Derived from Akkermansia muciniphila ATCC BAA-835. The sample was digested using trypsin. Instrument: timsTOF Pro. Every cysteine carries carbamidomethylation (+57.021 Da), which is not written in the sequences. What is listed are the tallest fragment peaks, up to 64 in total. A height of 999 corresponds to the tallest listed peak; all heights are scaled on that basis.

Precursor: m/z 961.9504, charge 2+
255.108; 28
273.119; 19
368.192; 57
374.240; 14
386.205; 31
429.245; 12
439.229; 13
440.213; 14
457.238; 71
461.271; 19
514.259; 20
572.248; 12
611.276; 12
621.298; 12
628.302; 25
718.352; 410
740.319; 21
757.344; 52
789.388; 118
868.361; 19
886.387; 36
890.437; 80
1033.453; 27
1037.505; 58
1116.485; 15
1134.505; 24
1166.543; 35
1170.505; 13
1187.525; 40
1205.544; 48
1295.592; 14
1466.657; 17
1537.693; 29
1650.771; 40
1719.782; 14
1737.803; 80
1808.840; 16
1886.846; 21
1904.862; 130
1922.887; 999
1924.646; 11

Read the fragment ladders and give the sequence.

The neutral mass is 1921.886 Da for the 2+ precursor at m/z 961.9504.

The y-ion series, read from the C-terminus, with a start of 19.018 (water plus a proton):
y(n) 374.240: +355.222 = residues left unassigned
y(n) 461.271: +87.031 = S
y(n) 621.298: +160.027 = C(+57.02)
y(n) 718.352: +97.054 = P
y(n) 789.388: +71.036 = A
y(n) 890.437: +101.049 = T
y(n) 1037.505: +147.068 = F
y(n) 1166.543: +129.038 = E
y(n) 1295.592: +129.049 = E
y(n) 1466.657: +171.065 = a gap that could be G + N
y(n) 1537.693: +71.036 = A
y(n) 1650.771: +113.078 = L/I
y(n) 1737.803: +87.032 = S
y(n) 1808.840: +71.037 = A
From the final y ion to the full peptide (MH+): 114.05 = N

From the N-terminus, the b series, with one proton (1.007) as its origin:
b(n) 273.119: +272.112 = residues left unassigned
b(n) 386.205: +113.086 = L/I
b(n) 457.238: +71.033 = A
b(n) 514.259: +57.021 = G
b(n) 628.302: +114.043 = N
b(n) 757.344: +129.042 = E
b(n) 886.387: +129.043 = E
b(n) 1033.453: +147.066 = F
b(n) 1134.505: +101.052 = T
b(n) 1205.544: +71.039 = A

Reading, N- to C-terminus: NASLAGNEEFTAPCS[355.222] (unresolved stretches are given as masses). L is written for L/I.

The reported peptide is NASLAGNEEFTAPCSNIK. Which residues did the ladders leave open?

- NIK: calculated 355.222, observed 355.222
Peptide mass: 1921.884 Da (calculated).

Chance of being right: 0.99
Peak assignments:
- b3-H2O+, 255.108
- b3+, 273.119
- b4-H2O+, 368.192
- y3+, 374.240
- b4+, 386.205
- a5+, 429.245
- b5-H2O+, 439.229
- b5-NH3+, 440.213
- b5+, 457.238
- y4+, 461.271
- b6+, 514.259
- internal-PCSNI, 572.248
- b7-NH3+, 611.276
- y5+, 621.298
- b7+, 628.302
- y6+, 718.352
- b8-NH3+, 740.319
- b8+, 757.344
- y7+, 789.388
- b9+, 886.387
- y8+, 890.437
- b10+, 1033.453
- y9+, 1037.505
- b11-H2O+, 1116.485
- b11+, 1134.505
- y10+, 1166.543
- b12-H2O+, 1187.525
- b12+, 1205.544
- y11+, 1295.592
- y13+, 1466.657
- y14+, 1537.693
- y15+, 1650.771
- y16-H2O+, 1719.782
- y16+, 1737.803
- y17+, 1808.840
- parent+, 1922.887